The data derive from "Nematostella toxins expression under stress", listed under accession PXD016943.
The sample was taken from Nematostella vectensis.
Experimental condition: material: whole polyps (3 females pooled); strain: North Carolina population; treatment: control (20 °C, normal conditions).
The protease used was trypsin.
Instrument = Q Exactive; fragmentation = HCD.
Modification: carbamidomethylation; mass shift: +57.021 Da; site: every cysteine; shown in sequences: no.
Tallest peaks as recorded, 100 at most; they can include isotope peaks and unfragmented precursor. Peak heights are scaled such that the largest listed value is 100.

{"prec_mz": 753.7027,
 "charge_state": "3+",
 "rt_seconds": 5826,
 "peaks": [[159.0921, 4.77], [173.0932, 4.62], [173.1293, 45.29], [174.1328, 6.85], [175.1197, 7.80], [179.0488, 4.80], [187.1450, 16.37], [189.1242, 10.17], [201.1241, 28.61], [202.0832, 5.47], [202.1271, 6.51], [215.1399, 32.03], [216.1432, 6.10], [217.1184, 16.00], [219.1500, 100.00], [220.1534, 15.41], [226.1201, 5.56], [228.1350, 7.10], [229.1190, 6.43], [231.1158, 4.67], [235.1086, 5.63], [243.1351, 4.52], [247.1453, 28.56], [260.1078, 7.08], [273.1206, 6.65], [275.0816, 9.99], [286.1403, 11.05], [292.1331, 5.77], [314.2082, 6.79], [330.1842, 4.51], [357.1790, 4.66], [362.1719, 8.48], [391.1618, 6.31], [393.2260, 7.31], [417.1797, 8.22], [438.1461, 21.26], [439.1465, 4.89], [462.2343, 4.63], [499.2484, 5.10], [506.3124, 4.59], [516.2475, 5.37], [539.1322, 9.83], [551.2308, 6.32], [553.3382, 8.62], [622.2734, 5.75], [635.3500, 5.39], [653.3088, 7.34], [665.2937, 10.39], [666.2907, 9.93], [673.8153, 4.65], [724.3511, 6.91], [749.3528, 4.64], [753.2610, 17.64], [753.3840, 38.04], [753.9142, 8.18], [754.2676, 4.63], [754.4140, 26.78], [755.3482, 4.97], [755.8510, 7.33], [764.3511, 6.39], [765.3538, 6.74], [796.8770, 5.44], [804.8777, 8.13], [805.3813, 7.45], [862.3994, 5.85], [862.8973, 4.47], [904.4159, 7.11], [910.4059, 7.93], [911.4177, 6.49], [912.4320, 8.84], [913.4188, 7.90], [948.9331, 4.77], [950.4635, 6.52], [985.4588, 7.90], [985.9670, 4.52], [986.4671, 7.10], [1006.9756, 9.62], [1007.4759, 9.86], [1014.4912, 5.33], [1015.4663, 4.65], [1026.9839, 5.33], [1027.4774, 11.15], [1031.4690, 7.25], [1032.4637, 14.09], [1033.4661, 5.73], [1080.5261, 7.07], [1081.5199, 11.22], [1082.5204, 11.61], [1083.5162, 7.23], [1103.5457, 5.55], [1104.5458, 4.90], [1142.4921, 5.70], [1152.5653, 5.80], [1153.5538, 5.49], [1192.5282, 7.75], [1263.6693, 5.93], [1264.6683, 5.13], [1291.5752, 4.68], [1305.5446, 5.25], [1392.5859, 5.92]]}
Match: FVDGLMVHAGEPTTHYVDTAV
Reliability: 0.75
Other candidates: n/a
Matched peaks: 189.1242 (y2+), 1103.5457 (y10+), 749.3528 (y14++), 1006.9756 (y19++), 247.1453 (b2+), 362.1719 (b3+), 796.8770 (b15++), 985.4588 (b18++), 1026.9839 (b19-H2O++), 219.1500 (a2+), 286.1403 (DGL internal), 417.1797 (DGLM internal), 220.1534 (a2+ M+1), 985.9670 (b18++ M+1), 986.4671 (b18++ M+2), 1007.4759 (y19++ M+1), 1027.4774 (b19-H2O++ M+1), 1104.5458 (y10+ M+1)